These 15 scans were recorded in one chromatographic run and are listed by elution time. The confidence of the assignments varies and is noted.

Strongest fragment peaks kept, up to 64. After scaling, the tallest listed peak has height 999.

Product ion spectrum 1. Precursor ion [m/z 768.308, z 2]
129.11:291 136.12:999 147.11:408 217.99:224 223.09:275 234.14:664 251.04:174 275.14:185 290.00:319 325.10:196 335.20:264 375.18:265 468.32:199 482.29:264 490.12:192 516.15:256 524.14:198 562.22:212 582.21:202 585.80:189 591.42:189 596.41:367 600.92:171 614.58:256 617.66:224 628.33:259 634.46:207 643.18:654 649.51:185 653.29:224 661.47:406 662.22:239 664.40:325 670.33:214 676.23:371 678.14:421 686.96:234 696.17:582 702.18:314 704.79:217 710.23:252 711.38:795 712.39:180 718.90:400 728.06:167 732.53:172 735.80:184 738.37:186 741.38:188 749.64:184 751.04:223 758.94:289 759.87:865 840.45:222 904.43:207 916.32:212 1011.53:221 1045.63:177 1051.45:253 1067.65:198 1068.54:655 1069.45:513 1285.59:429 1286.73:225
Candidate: YSGC(+57.02)GGNEN(+0.98)NFTSK (high, 90%) or YSGC(+57.02)GGNENN(+0.98)FTSK (very low, 5%)
The doubt is over which residue is modified.
Identified fragments (top candidate):
129.11 y1-H2O
147.11 y1
223.09 a2
234.14 y2
251.04 b2
335.20 y3
468.32 b4
482.29 y4
582.21 b6
596.41 y5
634.46 y12-H2O++
643.18 y12++
686.96 y13++
696.17 b7
711.38 y6
712.39 y6 M+1
840.45 y7
1011.53 y9
1051.45 y10-NH3
1068.54 y10
1069.45 y10 M+1
1285.59 y12
1286.73 y12 M+1

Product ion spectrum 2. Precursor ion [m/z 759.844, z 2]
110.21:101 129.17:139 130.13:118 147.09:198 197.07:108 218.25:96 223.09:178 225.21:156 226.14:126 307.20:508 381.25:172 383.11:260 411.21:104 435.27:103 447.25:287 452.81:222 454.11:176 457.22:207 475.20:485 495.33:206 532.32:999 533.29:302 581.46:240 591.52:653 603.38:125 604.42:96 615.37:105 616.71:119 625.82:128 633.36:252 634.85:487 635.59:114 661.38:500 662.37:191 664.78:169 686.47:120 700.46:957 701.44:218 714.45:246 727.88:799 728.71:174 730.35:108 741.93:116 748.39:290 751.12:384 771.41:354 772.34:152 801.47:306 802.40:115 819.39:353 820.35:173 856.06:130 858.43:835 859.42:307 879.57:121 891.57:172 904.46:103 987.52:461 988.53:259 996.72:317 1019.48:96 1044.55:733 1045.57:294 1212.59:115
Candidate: SYSHWSAPAPQC(+57.02)K (very high, 99%)
Identified fragments:
110.21 imm H
129.17 y1-H2O
147.09 y1
223.09 a2
307.20 y2
435.27 y3
447.25 a4
457.22 b4-H2O
475.20 b4
532.32 y4
533.29 y4 M+1
591.52 y10++
603.38 y5
633.36 a5
634.85 y11++
661.38 b5
662.37 b5 M+1
700.46 y6
701.44 y6 M+1
730.35 b6-H2O
748.39 b6
751.12 p-H2O++
771.41 y7
772.34 y7 M+1
801.47 b7-H2O
802.40 b7-H2O M+1
819.39 b7
820.35 b7 M+1
858.43 y8
859.42 y8 M+1
987.52 b9
988.53 b9 M+1
1044.55 y9
1045.57 y9 M+1
1212.59 b11

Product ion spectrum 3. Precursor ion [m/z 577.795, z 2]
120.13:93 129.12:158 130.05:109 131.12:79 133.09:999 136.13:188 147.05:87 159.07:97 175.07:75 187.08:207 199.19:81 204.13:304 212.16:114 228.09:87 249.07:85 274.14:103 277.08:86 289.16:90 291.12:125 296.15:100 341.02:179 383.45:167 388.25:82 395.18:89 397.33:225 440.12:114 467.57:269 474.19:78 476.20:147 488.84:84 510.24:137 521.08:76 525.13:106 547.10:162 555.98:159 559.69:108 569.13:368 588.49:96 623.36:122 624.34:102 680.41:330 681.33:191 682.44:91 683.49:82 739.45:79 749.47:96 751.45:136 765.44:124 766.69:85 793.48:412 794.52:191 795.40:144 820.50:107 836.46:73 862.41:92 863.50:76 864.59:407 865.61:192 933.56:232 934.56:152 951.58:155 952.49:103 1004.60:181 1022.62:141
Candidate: GTHVDLGLASAN (very high, 99%)
Identified fragments:
133.09 y1
159.07 b2
204.13 y2
274.14 y3-NH3
291.12 y3
296.15 b3
395.18 b4
510.24 b5
569.13 p-H2O++
623.36 b6
680.41 b7
681.33 b7 M+1
765.44 a8
793.48 b8
794.52 b8 M+1
836.46 a9
864.59 b9
865.61 b9 M+1
933.56 b10-H2O
934.56 b10-H2O M+1
951.58 b10
952.49 b10 M+1
1004.60 b11-H2O
1022.62 b11

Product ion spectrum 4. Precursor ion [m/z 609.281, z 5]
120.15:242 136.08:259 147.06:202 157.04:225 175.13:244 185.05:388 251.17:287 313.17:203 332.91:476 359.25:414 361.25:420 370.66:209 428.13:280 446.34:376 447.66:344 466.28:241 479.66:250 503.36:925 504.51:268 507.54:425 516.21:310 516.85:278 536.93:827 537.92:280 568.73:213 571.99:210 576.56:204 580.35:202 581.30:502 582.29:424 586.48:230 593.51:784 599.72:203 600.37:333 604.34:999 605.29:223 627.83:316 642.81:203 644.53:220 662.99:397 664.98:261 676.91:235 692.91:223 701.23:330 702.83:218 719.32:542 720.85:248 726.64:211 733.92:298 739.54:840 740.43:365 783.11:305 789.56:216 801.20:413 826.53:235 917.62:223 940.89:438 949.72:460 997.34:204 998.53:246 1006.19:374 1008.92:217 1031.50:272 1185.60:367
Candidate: HLSQDTGSPSGM(+15.99)RPWEDLPSQDTGSPSR via the M+1 peak (high, 90%)
Identified fragments:
175.13 y1
251.17 b2
359.25 y3
446.34 y4
466.28 b4
503.36 y5
504.51 y5 M+1
581.30 b5
604.34 y6
605.29 y6 M+1
719.32 y7
739.54 y20+++ or b7
826.53 b8
949.72 b17++
1006.19 b18++
1031.50 y10

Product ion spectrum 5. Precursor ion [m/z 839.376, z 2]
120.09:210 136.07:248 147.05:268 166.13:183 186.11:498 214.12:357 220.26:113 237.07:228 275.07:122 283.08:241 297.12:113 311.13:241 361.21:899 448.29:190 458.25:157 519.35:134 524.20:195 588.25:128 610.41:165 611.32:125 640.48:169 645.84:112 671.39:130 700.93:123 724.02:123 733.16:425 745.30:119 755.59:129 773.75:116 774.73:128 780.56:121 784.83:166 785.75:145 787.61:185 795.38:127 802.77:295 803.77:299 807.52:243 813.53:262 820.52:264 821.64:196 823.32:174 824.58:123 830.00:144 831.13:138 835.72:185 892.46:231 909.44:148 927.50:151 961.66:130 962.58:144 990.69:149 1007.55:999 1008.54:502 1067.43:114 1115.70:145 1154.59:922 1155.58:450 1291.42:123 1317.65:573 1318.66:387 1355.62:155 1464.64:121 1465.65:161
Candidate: NVM(+15.99)YFN(+0.98)GNSDASTIK (very high, 98%)
Identified fragments:
120.09 imm F
136.07 imm Y
147.05 y1
186.11 a2
214.12 b2
361.21 b3 or y3
448.29 y4
519.35 y5
524.20 b4
671.39 b5
733.16 y13++
892.46 y9
1007.55 y10
1008.54 y10 M+1
1154.59 y11
1155.58 y11 M+1
1317.65 y12
1318.66 y12 M+1
1464.64 y13

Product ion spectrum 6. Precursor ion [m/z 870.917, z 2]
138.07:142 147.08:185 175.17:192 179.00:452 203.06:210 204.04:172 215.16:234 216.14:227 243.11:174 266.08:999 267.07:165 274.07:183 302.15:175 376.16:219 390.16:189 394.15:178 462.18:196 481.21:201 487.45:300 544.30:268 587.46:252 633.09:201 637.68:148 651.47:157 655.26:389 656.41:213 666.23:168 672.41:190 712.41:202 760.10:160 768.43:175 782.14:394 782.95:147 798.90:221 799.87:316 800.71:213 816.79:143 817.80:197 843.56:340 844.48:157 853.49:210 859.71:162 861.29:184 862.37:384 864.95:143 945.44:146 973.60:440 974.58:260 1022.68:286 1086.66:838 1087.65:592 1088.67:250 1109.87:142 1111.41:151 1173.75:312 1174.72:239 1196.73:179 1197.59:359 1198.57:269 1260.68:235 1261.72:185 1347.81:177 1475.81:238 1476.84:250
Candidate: GM(+15.99)TRPLSTLISSSQSC(+57.02) (very high, 98%)
Identified fragments:
179.00 y1
266.08 y2
376.16 y3-H2O
394.15 y3
462.18 b4
481.21 y4
487.45 b9++
587.46 b11++
655.26 y6
656.41 y6 M+1
672.41 b6
760.10 y14-H2O++
768.43 y7
782.14 b15++
862.37 p-H2O++
973.60 b9
974.58 b9 M+1
1086.66 b10
1087.65 b10 M+1
1173.75 b11
1174.72 b11 M+1
1260.68 b12
1261.72 b12 M+1
1347.81 b13
1475.81 b14
1476.84 b14 M+1

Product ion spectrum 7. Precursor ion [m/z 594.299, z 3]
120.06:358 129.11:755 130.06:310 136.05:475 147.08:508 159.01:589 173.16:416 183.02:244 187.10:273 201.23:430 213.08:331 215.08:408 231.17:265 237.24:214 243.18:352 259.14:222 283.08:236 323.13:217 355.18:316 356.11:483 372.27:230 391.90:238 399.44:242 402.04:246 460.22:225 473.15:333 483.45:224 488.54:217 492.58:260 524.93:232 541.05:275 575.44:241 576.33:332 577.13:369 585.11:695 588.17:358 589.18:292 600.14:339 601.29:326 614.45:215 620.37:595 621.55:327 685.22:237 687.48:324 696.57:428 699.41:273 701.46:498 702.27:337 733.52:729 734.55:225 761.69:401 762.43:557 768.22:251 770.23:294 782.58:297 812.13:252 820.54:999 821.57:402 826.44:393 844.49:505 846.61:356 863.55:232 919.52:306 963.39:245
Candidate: EEMTKN(+0.98)QVSLTC(+57.02)LVK (high, 90%) or EEMTKNQ(+0.98)VSLTC(+57.02)LVK (very low, 10%)
The doubt is over which residue is modified.
Identified fragments (top candidate):
129.11 y1-H2O
147.08 y1
231.17 a2
259.14 b2
372.27 b3-H2O
460.22 y8++
620.37 y5
696.57 y12++
733.52 y6
734.55 y6 M+1
768.22 b13++
820.54 y7
821.57 y7 M+1
826.44 y14++
919.52 y8

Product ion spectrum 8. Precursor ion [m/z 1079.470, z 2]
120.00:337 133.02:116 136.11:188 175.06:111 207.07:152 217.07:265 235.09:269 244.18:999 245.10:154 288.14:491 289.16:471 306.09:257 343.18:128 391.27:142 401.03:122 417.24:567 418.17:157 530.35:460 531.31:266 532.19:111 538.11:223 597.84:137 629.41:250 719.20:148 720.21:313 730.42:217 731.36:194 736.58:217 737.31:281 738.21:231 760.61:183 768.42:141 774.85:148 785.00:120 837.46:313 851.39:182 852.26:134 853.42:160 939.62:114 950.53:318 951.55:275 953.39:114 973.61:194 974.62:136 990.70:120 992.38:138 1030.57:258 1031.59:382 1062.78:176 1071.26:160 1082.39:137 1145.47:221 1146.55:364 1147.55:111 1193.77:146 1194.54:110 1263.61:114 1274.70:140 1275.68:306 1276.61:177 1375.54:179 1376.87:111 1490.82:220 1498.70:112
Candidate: VYC(+57.02)DMNTEN(+0.98)GGWTVIQNR (very high, 98%)
Identified fragments:
136.11 imm Y
175.06 y1
235.09 a2
417.24 y3
418.17 y3 M+1
530.35 y4
538.11 b4
629.41 y5
730.42 y6
973.61 y8
974.62 y8 M+1
1030.57 y9
1145.47 y10
1274.70 y11
1375.54 y12

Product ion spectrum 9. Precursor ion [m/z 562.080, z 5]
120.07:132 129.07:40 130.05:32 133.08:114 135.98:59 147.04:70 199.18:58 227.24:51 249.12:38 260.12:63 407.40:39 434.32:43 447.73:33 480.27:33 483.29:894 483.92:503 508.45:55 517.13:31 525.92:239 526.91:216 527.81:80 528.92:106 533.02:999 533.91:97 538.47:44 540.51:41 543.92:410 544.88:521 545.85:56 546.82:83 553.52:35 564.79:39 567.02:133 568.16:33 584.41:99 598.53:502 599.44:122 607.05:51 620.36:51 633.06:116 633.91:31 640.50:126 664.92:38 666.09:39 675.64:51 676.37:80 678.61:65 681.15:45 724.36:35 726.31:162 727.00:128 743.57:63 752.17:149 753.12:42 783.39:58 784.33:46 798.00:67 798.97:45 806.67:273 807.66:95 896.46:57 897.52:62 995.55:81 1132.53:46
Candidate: RLVRPEVDVMC(+57.02)TAFHDNEETFLK (very high, 99%)
Identified fragments:
120.07 imm F
147.04 y1
260.12 y2
407.40 y3
483.29 b8++
533.02 b9++
567.02 y9++
598.53 b10++
620.36 y5-NH3
640.50 y10++
678.61 b11++
726.31 y12++
806.67 y13++
995.55 y8
1132.53 y9

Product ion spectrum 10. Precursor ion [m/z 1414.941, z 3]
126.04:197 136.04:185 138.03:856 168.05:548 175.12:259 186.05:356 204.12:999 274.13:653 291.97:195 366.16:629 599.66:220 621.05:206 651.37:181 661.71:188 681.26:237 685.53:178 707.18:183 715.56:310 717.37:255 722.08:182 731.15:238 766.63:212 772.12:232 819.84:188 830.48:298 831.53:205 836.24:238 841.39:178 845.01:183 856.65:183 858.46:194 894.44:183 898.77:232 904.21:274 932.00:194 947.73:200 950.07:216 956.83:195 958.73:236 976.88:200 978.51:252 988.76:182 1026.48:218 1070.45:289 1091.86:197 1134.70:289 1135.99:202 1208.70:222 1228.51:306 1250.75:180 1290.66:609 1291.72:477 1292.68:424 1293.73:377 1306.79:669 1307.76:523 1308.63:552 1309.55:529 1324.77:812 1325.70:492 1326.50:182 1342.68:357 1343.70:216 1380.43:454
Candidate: KC(+57.02)DPTEVELDNQIVTATQSNIC(+57.02)DEDSATETC(+57.02)YTYDR via the M+1 peak (low, 40%)
Identified fragments:
136.04 imm Y
175.12 y1
366.16 b6++
651.37 b11++
715.56 b12++
717.37 y5
731.15 b6
772.12 b13++
830.48 b7
831.53 b7 M+1
978.51 y7
1208.70 y9
1250.75 y21++ or b22-NH3++

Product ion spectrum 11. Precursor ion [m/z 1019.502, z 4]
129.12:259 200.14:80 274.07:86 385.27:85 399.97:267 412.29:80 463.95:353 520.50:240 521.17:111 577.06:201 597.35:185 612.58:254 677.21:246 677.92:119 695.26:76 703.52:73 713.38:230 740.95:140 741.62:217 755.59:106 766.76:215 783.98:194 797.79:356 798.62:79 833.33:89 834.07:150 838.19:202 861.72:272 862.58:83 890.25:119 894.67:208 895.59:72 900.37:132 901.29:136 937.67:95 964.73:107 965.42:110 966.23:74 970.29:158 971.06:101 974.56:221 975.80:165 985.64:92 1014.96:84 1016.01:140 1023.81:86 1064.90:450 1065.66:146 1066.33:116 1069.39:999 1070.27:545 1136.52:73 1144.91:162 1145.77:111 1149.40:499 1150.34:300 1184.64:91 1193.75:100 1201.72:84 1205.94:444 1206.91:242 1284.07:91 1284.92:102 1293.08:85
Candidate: KAPDAGGC(+47.98)LHADPDLGVLC(+57.02)PTGC(+57.02)QLQEALLQQERPIR (low, 40%)
Identified fragments:
200.14 b2
385.27 y3
399.97 y6++
412.29 b4
463.95 y7++
520.50 y8++
577.06 y9++
597.35 b7
612.58 y10++
677.21 y11++
713.38 y18+++ or b21+++
740.95 y12++
755.59 b15++
766.76 y19+++
783.98 b16++
797.79 y13++
833.33 b17++ or a9
861.72 y14++
890.25 b18++
964.73 y25+++
970.29 b19++ or y16++
1149.40 y19++
1184.64 b12
1205.94 y20++
1284.07 y22++

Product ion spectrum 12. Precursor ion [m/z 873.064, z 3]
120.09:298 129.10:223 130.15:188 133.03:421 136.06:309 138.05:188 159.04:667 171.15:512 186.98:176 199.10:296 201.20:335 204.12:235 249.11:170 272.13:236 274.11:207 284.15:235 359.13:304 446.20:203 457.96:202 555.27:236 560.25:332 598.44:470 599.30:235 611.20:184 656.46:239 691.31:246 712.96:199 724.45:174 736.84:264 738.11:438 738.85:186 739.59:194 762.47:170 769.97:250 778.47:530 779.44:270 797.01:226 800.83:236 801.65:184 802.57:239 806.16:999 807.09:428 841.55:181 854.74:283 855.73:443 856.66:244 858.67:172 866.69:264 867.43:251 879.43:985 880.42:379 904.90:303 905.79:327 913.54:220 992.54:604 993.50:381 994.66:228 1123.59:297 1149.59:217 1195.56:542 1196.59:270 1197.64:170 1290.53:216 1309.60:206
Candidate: GESVTVTM(+15.99)DNVGTWMLTSMNSSPR via the M+1 peak (high, 95%)
Identified fragments:
159.04 imm W
272.13 y2
274.11 b3
359.13 y3
446.20 y4
555.27 b6-H2O
560.25 y5
691.31 y6
778.47 y7
779.44 y7 M+1
879.43 y8
880.42 y8 M+1
992.54 y9
993.50 y9 M+1
1123.59 y10
1149.59 b11
1309.60 y11

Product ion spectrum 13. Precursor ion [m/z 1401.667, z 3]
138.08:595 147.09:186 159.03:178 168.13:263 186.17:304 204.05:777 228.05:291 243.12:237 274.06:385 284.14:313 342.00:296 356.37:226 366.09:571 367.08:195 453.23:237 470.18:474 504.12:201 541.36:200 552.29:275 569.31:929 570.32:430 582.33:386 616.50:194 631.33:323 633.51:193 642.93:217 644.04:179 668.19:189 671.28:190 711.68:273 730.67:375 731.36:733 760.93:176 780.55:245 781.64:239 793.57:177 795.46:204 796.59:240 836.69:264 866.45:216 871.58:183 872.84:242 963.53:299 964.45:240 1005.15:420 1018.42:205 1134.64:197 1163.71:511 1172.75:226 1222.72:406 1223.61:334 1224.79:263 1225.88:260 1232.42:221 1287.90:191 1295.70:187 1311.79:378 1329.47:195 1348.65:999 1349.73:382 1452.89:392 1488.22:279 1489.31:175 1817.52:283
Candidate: VQQNVPSGTDTGDPQSKPLGDWAAGTMDPESSIFIEDAIK via the M+1 peak (low, 45%) or VQQNVPSGTDTGDPQ(+0.98)SKPLGDWAAGTMDPESSIFIEDAIK (very low, 5%)
Deamidation and a 13C precursor both add about 1 Da.
Identified fragments (top candidate):
147.09 y1
159.03 imm W
228.05 b2
243.12 y2-NH3
356.37 b3
453.23 b4-NH3
470.18 b4
541.36 a5
552.29 b5-NH3
569.31 b5
570.32 b5 M+1
671.28 y6-NH3
1018.42 y9-NH3
1232.42 y23++
1295.70 b26-H2O++
1348.65 y12
1349.73 y12 M+1
1817.52 y35++

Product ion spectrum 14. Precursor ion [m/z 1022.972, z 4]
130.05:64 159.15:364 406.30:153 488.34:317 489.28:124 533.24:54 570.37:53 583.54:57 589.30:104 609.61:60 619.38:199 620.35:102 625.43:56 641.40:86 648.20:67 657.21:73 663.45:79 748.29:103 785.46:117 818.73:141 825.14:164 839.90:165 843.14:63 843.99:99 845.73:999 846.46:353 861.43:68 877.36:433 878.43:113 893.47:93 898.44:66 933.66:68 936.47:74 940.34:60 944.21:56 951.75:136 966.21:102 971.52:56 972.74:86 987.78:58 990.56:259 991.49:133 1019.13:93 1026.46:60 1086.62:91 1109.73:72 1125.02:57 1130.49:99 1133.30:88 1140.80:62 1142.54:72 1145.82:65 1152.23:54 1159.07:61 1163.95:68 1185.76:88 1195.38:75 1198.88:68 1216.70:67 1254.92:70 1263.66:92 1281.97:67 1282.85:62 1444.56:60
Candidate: EYLIM(+15.99)GLDGATYDLEGHPQYLLDSNSWIEEMPSER via the M+1 peak (high, 90%)
Identified fragments:
159.15 imm W
406.30 b3
488.34 y4
489.28 y4 M+1
619.38 y5
620.35 y5 M+1
748.29 y6
839.90 y21+++
877.36 y7
878.43 y7 M+1
990.56 y8
991.49 y8 M+1
1133.30 b20-H2O++
1185.76 y20-H2O++
1198.88 b21++
1263.66 y10

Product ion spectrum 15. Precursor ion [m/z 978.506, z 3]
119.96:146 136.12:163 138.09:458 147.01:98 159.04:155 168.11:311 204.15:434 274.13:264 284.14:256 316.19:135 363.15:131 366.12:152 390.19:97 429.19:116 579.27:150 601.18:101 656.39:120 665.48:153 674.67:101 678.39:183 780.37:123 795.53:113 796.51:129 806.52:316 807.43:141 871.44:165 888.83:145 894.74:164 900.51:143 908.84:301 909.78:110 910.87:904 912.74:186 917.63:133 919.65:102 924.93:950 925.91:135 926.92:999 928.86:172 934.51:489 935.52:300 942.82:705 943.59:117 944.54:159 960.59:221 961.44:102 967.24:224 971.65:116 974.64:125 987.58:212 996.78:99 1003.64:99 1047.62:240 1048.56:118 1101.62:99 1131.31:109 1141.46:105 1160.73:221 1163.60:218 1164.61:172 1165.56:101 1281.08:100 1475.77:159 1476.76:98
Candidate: FLEQQN(+0.98)QVLQTKWELLQQVDTSTR (very low, 30%) or FLEQQNQVLQ(+0.98)TKWELLQQVDTSTR (very low, 25%) or FLEQQ(+0.98)NQVLQTKWELLQQVDTSTR (very low, 10%) or FLEQQNQ(+0.98)VLQTKWELLQQVDTSTR (very low, 5%)
The doubt is over which residue is modified.
Identified fragments (top candidate):
159.04 imm W
363.15 y3
390.19 b3
579.27 y5
678.39 y6
806.52 y7
807.43 y7 M+1
871.44 b7-H2O
934.51 y8
935.52 y8 M+1
960.59 a8
1047.62 y9
1048.56 y9 M+1
1101.62 b9
1160.73 y10
1475.77 y12
1476.76 y12 M+1

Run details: Source species: Homo sapiens. Experimental condition: material: neuron-derived exosomes from blood plasma; clinical group: Parkinson disease; extract: L1CAM immunocapture, S-trap tryptic digest. The sample was digested using trypsin. Setup: Orbitrap Fusion, HCD. Low-resolution MS/MS; allow 0.5 m/z on fragment masses.